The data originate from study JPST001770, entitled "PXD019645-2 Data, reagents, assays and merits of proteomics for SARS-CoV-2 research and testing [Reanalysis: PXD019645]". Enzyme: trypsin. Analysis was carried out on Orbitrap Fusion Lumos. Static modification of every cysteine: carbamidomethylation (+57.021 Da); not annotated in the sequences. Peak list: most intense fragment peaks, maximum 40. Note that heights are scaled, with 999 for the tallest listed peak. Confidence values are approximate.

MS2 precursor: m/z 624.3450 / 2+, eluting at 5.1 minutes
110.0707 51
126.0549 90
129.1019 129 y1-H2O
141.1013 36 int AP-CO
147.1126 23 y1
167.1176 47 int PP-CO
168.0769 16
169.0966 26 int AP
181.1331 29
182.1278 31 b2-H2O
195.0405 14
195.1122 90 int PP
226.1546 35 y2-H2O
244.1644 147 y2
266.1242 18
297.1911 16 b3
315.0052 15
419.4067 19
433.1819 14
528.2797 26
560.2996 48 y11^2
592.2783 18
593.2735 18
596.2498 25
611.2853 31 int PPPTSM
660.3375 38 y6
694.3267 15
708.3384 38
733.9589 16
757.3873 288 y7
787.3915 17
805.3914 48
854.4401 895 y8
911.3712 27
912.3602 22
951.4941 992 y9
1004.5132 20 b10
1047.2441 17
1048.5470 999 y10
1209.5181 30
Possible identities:
- KAPPPPPTSMPK (99%)
Modified residues: none | Formula: C57H94N14O15S | Calculated mass: 1246.6744 Da | Precursor error: +0.9 ppm | Intensity explained: 87% | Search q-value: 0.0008